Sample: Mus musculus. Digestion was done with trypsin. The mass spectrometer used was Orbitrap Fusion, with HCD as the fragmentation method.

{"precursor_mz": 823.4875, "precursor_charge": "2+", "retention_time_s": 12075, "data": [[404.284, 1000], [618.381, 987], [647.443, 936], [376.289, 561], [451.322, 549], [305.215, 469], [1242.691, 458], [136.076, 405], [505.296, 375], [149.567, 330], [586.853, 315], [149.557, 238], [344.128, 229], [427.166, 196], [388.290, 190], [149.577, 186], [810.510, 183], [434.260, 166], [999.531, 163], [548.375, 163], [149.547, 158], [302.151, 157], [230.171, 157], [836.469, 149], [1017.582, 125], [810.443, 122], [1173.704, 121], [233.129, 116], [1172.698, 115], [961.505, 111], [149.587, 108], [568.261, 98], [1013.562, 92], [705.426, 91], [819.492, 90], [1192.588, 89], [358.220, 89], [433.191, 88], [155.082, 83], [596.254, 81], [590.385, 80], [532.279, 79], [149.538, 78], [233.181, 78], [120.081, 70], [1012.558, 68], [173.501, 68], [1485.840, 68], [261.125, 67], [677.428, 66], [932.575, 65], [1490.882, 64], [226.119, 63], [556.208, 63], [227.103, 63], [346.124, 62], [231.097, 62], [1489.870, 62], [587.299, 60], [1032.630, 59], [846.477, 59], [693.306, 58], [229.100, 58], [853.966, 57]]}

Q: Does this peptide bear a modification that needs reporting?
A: Yes. To be listed: a TMTpro tag on the N-terminus and a TMTpro tag on K9.

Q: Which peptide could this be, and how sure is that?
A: (+304.21)-VPGFMYPVK(+304.21) (prob. 98%)

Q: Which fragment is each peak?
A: 404.284 (b(1)); 647.443 (y(3)); 376.289 (a(1)); 451.322 (y(1)); 305.215 (intact tag); 1242.691 (y(8)); 136.076 (imm Y); 810.510 (y(4)); 999.531 (b(6)); 302.151 (int. PGF); 836.469 (b(5)); 705.426 (b(4)); 433.191 (int. PGFM); 596.254 (int. PGFMY); 120.081 (imm F); 677.428 (a(4)); 693.306 (int. PGFMYP)

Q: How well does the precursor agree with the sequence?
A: Calculated m/z: 823.4852; error: +2.8 ppm.